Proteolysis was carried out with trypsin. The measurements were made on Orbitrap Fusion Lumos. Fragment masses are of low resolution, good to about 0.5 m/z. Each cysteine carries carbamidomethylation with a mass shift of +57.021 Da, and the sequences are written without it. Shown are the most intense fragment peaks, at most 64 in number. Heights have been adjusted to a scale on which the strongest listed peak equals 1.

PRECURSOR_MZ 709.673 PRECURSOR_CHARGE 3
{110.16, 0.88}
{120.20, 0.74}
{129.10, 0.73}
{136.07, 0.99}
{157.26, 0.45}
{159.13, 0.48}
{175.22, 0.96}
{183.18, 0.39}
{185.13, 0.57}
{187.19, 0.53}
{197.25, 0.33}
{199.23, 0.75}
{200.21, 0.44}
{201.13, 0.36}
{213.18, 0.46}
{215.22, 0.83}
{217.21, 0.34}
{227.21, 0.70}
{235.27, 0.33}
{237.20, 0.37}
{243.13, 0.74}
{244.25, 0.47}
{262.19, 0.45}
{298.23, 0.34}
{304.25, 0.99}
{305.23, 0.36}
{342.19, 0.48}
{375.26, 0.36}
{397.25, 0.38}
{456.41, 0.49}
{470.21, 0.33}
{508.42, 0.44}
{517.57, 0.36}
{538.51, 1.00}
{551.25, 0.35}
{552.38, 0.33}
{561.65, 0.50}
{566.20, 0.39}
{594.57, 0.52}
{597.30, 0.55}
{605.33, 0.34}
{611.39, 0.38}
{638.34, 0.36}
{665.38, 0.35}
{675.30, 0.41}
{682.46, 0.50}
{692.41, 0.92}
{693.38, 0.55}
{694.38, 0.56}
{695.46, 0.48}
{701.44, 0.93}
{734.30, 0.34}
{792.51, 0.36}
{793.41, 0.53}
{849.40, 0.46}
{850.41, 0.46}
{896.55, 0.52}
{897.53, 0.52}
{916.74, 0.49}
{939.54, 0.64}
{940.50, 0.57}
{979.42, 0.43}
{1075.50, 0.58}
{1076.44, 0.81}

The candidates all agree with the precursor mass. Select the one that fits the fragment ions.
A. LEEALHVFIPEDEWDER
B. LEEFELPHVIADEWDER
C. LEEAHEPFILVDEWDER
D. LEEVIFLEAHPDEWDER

A

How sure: 0.99
Labelled peaks: 110.16 -> imm(H), 120.20 -> imm(F), 159.13 -> imm(W), 175.22 -> y1, 215.22 -> a2, 243.13 -> b2, 304.25 -> y2, 470.21 -> b8 2+, 538.51 -> y8 2+, 605.33 -> y4, 734.30 -> y5, 792.51 -> b7, 849.40 -> y6, 939.54 -> b8, 1075.50 -> y8